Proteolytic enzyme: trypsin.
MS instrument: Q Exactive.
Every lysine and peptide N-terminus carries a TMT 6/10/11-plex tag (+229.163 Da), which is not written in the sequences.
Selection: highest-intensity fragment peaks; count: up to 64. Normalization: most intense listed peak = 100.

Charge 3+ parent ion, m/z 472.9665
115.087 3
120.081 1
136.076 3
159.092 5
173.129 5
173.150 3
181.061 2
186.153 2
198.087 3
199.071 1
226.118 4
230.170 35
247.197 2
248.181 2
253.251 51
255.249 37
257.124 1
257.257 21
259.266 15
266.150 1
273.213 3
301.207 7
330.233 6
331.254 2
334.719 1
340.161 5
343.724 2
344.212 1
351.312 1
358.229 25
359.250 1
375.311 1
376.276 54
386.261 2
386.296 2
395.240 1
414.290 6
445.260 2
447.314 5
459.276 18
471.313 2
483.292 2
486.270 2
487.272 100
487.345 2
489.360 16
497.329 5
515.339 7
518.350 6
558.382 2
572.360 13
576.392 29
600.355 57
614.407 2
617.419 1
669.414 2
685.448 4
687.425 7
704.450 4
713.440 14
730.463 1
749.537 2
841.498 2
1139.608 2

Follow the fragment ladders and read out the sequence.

The precursor has m/z 472.9665 and charge 3+, which gives a neutral mass of 1415.878 Da.

We read the y series from the C-terminus, starting from water plus a proton (19.018):
y1 376.276: +357.258 = K(+229.16)
y2 489.360: +113.084 = L/I
y3 576.392: +87.032 = S
y4 704.450: +128.058 = Q
From the last y ion to the intact peptide (MH+): 712.43 = an unresolved gap

The b series goes from the N-terminus, and its starting value is a proton (1.007):
b1 358.229: +357.222 = Q with the terminal +229.16
b2 487.272: +129.043 = E
b3 600.355: +113.083 = L/I
b4 713.440: +113.085 = L/I
b5 841.498: +128.058 = Q
Remaining mass between the last b ion and MH+ - H2O: 557.38 = an unresolved gap

Peptide: QELLQSLK | calculated mass: 1415.875 Da. The masses do not tell L from I, so that choice is not read from the ladders.

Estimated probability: 0.99
Explained peaks: y(1) 376.28; y(2) 489.36; y(3) 576.39; y(4) 704.45; b(1) 358.23; b(2) 487.27; b(3) 600.36; b(4) 713.44; b(5) 841.50; y(1)-NH3 359.25; y(3)-H2O 558.38; y(4)-NH3 687.43; y(4)-H2O^2 343.72; y(4)-NH3^2 344.21; a(1) 330.23; a(2) 459.28; a(3) 572.36; a(4) 685.45; cleaved tag 230.17